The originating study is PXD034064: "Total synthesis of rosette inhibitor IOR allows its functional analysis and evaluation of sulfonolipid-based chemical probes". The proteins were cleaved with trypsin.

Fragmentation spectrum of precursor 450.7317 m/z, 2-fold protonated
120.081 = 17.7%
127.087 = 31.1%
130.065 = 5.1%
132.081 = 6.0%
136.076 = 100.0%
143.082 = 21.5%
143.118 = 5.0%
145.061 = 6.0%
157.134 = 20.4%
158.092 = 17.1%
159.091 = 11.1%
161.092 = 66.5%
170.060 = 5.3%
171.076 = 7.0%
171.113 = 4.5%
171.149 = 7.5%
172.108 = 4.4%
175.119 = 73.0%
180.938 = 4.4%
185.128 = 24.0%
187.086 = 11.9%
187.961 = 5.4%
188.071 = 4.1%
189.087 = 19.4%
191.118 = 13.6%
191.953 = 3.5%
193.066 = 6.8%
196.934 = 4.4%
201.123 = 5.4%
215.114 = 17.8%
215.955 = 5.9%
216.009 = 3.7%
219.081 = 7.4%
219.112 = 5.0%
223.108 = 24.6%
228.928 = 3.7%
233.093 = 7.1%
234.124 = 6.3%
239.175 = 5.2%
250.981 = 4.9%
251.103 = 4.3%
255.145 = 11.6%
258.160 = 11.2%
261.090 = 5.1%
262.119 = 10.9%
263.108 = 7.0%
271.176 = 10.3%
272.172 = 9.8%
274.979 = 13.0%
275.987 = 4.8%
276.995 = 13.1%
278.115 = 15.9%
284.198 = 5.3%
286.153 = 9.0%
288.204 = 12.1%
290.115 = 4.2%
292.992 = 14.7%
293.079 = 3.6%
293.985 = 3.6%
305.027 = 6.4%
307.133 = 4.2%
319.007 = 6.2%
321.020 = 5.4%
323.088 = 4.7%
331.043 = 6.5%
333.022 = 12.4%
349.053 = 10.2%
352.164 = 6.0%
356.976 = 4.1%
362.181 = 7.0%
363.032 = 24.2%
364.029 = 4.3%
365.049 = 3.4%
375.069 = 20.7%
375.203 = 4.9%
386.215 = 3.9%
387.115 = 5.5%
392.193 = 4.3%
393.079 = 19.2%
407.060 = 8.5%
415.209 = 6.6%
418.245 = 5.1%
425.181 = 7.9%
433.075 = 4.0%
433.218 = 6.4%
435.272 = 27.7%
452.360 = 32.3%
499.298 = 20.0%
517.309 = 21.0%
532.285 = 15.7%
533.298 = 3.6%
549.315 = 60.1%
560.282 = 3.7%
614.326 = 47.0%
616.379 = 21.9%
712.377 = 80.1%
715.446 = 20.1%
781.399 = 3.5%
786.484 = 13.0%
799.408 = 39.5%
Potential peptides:
- TSYNFLR 99%
Modified residues: none
Monoisotopic mass: 899.4501 Da
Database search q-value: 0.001
Observed mass: 899.449 Da
Marked peaks: immonium Y 136.076; y5 712.377; y1 175.119; a2 161.092; y4 549.315; y6 799.408; y3 435.272; int. SY-CO 223.108; b2 189.087; immonium F 120.081; y1-NH3 158.092; int. YN 278.115; y4-NH3 532.285; y2 288.204; int. NF 262.119; y2-NH3 271.176; int. YNF 425.181; int. SY-H2O 233.093; b2-H2O 171.076; int. NF-CO 234.124; y3-NH3 418.245; int. NFL 375.203; int. SY 251.103; y6-H2O 781.399